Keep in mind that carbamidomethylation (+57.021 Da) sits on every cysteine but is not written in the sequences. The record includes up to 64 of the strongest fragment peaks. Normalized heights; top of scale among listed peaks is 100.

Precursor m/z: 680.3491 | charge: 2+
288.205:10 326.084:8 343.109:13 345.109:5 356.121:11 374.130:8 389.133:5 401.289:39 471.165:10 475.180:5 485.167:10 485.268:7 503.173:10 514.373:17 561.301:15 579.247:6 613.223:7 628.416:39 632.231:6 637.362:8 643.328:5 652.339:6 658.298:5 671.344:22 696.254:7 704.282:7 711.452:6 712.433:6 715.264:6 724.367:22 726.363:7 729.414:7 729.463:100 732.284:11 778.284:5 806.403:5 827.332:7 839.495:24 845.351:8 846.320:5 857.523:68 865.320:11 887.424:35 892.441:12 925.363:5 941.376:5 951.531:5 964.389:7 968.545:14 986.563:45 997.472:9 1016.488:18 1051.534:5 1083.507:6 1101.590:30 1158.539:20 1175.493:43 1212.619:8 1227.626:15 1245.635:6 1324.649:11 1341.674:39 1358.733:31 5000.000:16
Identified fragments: y2 = 288.205 | b5-H2O = 356.121 | b5 = 374.130 | int(SGDE) = 389.133 | y3 = 401.289 | a6 = 475.180 | b6-H2O = 485.167 | y8-NH3++ = 485.268 | b6 = 503.173 | y4 = 514.373 | b7-H2O = 613.223 | y5 = 628.416 | y12-NH3++ = 643.328 | p-H2O++ = 671.344 | a8 = 704.282 | y6-H2O = 711.452 | y6-NH3 = 712.433 | y6 = 729.463 | b8 = 732.284 | b9 = 846.320 | y7 = 857.523 | y8-H2O = 968.545 | y8 = 986.563 | y9 = 1101.590 | y11-H2O = 1227.626 | y11 = 1245.635
Top candidate: GGSGDEQTNILLR - very high
PTMs: none; Calculated monoisotopic mass: 1358.6790 Da; Error: +3.4 ppm; Bond coverage: 9 of 12; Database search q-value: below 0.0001; Residues whose order the peaks leave open: S3-G4, L12-R13

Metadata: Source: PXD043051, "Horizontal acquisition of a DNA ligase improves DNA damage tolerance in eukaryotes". The material is from Adineta vaga. Recorded for this sample: material: whole animal soluble protein extract. Proteins were cut into peptides with trypsin. Acquisition instrument: timsTOF Pro.